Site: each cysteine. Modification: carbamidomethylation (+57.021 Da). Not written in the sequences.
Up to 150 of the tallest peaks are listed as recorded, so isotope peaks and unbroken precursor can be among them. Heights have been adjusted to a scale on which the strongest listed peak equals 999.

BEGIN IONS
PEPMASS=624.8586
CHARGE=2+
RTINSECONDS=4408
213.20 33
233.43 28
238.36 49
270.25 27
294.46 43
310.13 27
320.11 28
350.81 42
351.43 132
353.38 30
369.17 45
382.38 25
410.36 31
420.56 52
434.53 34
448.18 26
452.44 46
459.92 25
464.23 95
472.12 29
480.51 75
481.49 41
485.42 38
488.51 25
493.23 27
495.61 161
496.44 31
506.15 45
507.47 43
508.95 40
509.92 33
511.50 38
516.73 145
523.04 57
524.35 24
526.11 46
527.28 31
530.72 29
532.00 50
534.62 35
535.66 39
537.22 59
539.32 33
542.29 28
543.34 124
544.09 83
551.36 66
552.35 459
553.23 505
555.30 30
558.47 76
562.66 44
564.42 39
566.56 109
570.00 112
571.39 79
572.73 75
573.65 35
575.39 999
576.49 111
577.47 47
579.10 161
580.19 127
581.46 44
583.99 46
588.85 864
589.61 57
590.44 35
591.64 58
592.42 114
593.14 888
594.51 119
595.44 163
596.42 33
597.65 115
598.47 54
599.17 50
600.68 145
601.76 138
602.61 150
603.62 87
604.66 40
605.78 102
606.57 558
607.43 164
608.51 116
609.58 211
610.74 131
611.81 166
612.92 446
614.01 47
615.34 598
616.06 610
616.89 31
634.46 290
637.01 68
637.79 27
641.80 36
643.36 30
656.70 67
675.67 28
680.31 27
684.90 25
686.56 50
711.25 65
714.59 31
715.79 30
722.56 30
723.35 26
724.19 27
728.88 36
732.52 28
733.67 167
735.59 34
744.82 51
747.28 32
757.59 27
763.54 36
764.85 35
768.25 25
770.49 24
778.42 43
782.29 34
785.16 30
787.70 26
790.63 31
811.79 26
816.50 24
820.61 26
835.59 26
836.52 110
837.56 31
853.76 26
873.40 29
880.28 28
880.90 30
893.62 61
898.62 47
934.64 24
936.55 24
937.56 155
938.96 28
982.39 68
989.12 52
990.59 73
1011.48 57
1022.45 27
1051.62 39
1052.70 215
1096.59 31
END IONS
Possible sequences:
#1 VPDGM(ox)VGLIIGR(+6) (confident, 99%)
Modified residues: oxidation on M5 and a heavy SILAC label on R12 | Formula: C48[13C]6H95N15O16S | Precursor error: +1.9 ppm | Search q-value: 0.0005 | Observed mass: 1247.703 Da
Ion assignments:
238.36 → y2
351.43 → y3
369.17 → b4
464.23 → y4
566.56 → y11-H2O++
575.39 → y11++
615.34 → b6
616.06 → precursor-H2O++
634.46 → y6
733.67 → y7
898.62 → b9
937.56 → y9
1052.70 → y10

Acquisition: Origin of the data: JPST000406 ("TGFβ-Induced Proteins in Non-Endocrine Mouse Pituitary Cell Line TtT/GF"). The sample was obtained from Mus musculus. Enzyme used for proteolysis: trypsin. Measured on LTQ Orbitrap. Fragment m/z values are accurate only to about 0.5.